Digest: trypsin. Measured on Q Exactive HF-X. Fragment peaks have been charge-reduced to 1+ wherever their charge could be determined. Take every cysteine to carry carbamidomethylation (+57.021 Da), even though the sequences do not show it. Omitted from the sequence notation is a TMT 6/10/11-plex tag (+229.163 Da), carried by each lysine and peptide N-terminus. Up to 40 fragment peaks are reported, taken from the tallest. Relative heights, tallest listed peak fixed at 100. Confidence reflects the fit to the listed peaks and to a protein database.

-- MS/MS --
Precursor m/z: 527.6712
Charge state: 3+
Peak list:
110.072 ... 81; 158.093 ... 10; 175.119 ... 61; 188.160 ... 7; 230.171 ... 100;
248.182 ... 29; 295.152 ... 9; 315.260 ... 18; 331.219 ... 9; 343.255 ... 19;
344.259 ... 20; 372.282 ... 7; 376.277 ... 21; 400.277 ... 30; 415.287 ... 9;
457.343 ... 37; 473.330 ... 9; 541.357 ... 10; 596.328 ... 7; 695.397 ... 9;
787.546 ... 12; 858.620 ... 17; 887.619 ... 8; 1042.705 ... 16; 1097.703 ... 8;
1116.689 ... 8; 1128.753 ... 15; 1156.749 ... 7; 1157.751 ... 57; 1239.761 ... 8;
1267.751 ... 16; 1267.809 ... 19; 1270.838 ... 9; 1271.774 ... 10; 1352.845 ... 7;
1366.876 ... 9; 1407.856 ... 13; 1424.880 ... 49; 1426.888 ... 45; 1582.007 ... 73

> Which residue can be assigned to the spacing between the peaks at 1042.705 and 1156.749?
Difference 114.044, in line with asparagine (N) (residue mass 114.043).

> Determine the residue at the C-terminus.
R, arginine.

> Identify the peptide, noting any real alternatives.
  LKSVVGNLHR (0.99)

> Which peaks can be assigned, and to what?
* 110.072 = imm. H
* 158.093 = y1-17
* 175.119 = y1
* 230.171 = whole tag
* 295.152 = y2-17
* 315.260 = a1
* 343.255 = b1
* 596.328 = y5
* 695.397 = y6
* 787.546 = b3
* 1042.705 = b6
* 1128.753 = a7
* 1156.749 = b7

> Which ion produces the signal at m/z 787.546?
m/z 787.546, ion b3, the first 3 residues (LKS), charge 1+.

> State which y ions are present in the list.
y1, y5 and y6.

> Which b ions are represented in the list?
b1, b3, b6 and b7.